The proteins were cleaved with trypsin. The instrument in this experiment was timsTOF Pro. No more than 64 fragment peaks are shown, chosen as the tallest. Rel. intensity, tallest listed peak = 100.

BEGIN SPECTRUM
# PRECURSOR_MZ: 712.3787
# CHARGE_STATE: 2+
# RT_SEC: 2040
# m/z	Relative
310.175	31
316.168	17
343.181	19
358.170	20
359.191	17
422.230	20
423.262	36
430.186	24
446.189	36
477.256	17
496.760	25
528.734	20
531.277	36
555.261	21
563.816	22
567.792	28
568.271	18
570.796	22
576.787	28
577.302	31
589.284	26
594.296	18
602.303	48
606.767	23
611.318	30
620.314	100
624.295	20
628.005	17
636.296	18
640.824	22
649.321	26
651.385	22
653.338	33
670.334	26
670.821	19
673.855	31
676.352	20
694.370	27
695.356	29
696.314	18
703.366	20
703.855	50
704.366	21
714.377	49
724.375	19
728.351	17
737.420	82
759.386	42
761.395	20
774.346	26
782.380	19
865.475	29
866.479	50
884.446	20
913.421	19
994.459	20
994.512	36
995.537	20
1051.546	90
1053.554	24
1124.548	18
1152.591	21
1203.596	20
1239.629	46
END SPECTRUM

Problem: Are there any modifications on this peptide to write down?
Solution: None.

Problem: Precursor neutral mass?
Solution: Multiplying (m/z − 1.00728) by 2 gives a neutral mass of 1422.743 Da.

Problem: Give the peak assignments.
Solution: 310.18 [y2 +YK], 423.26 [y3 +L], 737.42 [y6 +SNL], 865.48 [y7 +Q], 994.51 [y8 +E], 1051.55 [y9 +G], 1152.59 [y10 +T], 576.79 [y10++], 1239.63 [y11 +S], 620.31 [y11++], 567.79 [y10-H2O++], 611.32 [y11-H2O++], 703.37 [precursor-H2O++], 703.86 [precursor-NH3++], 359.19 [int(ISTG)]

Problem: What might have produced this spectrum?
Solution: AISTGEQSNLLYK
Confidence: firm

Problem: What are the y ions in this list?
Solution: y2, y3, y6, y7, y8, y9, y10 and y11.

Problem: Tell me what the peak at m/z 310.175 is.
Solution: The ion y2 accounts for m/z 310.175: the last 2 residues (YK), charge 1+.

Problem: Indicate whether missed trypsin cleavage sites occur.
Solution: None present.

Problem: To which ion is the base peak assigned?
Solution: At m/z 620.314: y11++, corresponding to the last 11 residues (STGEQSNLLYK), charge 2+.